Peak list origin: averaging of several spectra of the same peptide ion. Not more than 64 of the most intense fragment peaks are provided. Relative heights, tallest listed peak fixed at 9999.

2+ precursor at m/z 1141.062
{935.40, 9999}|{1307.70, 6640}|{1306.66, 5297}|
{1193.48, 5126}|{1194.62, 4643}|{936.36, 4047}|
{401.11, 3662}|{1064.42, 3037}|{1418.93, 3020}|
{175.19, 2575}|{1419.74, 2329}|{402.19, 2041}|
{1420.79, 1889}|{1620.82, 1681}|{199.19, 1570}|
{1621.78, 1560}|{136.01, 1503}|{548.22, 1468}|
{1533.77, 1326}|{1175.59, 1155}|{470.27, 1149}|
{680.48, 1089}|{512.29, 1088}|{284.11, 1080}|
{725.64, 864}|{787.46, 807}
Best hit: AITDLFSNIIEEPC[Carbamidomethyl]FDQLR
P(correct): 99%
Lower-ranked matches: none in contention
Mods: carbamidomethylation on C14; Intensity explained: 68%; Cleavages seen: 9 of 18
Annotation: y1 175.19; y7 935.40; y8 1064.42; y9 1193.48; y10 1306.66; y11 1419.74; y12 1533.77; y13 1620.82; b4 401.11; y9-H2O 1175.59; y7 iso1 936.36; y9 iso1 1194.62; y11 iso1 1420.79; y13 iso1 1621.78

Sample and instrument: The sample material stems from Zea mays. Note that fragmentation was by HCD. Expect fragment mass errors of up to 0.5 m/z.